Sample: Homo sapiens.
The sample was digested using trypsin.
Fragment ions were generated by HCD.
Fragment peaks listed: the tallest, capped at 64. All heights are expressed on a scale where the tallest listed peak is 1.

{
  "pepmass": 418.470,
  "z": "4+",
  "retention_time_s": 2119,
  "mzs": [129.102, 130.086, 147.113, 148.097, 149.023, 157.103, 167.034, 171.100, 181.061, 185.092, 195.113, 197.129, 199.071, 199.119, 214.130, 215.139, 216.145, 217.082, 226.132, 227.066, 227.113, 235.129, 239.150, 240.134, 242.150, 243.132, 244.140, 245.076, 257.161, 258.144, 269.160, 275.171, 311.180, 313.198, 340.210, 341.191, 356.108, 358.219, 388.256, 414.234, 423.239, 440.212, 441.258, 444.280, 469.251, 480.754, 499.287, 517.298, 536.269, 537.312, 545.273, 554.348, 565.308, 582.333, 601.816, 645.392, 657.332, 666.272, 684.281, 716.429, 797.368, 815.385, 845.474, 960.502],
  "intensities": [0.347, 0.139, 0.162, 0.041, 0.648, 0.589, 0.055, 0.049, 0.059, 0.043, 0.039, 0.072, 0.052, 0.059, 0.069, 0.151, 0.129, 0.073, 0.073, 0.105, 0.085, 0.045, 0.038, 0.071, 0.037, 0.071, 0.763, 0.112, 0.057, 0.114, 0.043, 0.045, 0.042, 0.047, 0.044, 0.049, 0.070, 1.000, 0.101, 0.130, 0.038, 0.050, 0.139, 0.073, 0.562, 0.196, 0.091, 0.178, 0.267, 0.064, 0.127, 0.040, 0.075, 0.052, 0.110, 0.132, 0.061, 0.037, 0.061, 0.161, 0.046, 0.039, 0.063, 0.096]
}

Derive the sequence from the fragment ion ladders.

Given a precursor m/z of 418.470 and a charge of 4+, the neutral mass equals 1669.851 Da.

Starting from water plus a proton (19.018), the y series reads from the C-terminus:
y1 147.113: +128.095 = K
y2 275.171: +128.058 = Q
y3 388.256: +113.085 = L/I
y4 517.298: +129.042 = E
y5 645.392: +128.094 = K
y6 716.429: +71.037 = A
y7 845.474: +129.045 = E
y8 960.502: +115.028 = D
From the final y ion to the whole peptide (MH+): 710.36 = a gap, left open

b ions, from the N-terminus, starting at a proton (1.007):
b2 244.140: +243.133 = a gap that may be D + K, or R + S (this step gives no order)
b3 341.191: +97.051 = P
b4 469.251: +128.060 = Q
b5 582.333: +113.082 = L/I

The complement of y 960.502 lies 129.03 from b 582.333: E

So far the sequence reads <gap 243.133>PQLEDEAKELQK, with masses in place of the unread parts. Mass does not tell L from I, so L stands for either.

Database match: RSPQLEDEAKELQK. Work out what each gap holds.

243.133 = RS (calculated 243.133)
Peptide mass: 1669.864 Da (calculated).

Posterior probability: 0.90
Peaks accounted for: [(147.113, "y1"), (275.171, "y2"), (388.256, "y3"), (517.298, "y4"), (645.392, "y5"), (716.429, "y6"), (845.474, "y7"), (423.239, "y7++"), (960.502, "y8"), (480.754, "y8++"), (545.273, "y9++"), (601.816, "y10++"), (244.140, "b2"), (341.191, "b3"), (171.100, "b3++"), (469.251, "b4"), (235.129, "b4++"), (582.333, "b5"), (129.102, "y1-H2O"), (130.086, "y1-NH3"), (257.161, "y2-H2O"), (258.144, "y2-NH3"), (499.287, "y4-H2O"), (414.234, "y7-H2O++"), (536.269, "y9-H2O++"), (657.332, "y11-NH3++"), (226.132, "b2-H2O"), (227.113, "b2-NH3"), (565.308, "b5-NH3"), (216.145, "a2"), (313.198, "a3"), (441.258, "a4"), (185.092, "int(SP)"), (215.139, "int(LE-CO)"), (217.082, "int(ED-CO)"), (227.066, "int(ED-H2O)"), (242.150, "int(QL)"), (243.132, "int(LE)"), (245.076, "int(ED)")]